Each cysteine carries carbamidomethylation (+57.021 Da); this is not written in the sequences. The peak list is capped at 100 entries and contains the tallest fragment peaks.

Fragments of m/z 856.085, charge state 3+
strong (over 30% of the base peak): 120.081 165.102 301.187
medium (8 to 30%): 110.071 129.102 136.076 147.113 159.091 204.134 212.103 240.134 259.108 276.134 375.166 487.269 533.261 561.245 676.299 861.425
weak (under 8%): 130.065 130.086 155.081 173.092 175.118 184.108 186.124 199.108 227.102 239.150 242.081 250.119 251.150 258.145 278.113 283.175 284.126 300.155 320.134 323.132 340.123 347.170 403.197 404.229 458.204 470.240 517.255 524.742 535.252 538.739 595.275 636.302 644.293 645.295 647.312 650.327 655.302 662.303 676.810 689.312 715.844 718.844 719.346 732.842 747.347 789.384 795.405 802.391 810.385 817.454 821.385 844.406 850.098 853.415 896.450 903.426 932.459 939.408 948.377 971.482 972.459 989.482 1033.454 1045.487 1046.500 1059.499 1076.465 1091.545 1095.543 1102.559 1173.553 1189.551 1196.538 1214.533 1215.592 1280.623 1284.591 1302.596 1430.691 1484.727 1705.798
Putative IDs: {"FQKENYTTSDHLLQPNYWPGK": "high, 99%"}
Calculated monoisotopic mass: 2565.2288 Da; Matched intensity: 68%; Bonds covered: 14 of 20; Neutral mass: 2565.233 Da
Marked peaks: y1 at 147.11 | y2 at 204.13 | y3 at 301.19 | y4 at 487.27 | y5 at 650.33 | y7 at 861.43 | y8 at 989.48 | y9 at 1102.56 | b2 at 276.13 | b3 at 404.23 | b5 at 647.31 | b6 at 810.39 | b10 at 1214.53 | b11++ at 676.30 | b12++ at 732.84 | b13++ at 789.38 | b14++ at 853.42 | y1-H2O at 129.10 | y1-NH3 at 130.09 | y2-H2O at 186.12 | y3-H2O at 283.18 | y4-NH3 at 470.24 | y6-NH3 at 747.35 | y7-NH3 at 844.41 | y8-NH3 at 972.46 | b2-NH3 at 259.11 | b19-NH3++ at 1173.55 | internal PG at 155.08 | internal PN-CO at 184.11 | internal PN at 212.10 | internal KE-H2O at 240.13 | internal NY-CO at 250.12 | internal HL at 251.15 | internal KE at 258.15 | internal NY at 278.11 | internal SDH at 340.12 | internal PNY at 375.17 | internal KENY at 535.25 | internal PNYW at 561.25 | imm. H at 110.07 | imm. F at 120.08 | imm. Y at 136.08 | imm. W at 159.09

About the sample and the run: Sample conditions: run type: standard. Fragmentation was done with HCD. The peptides are synthetic standards.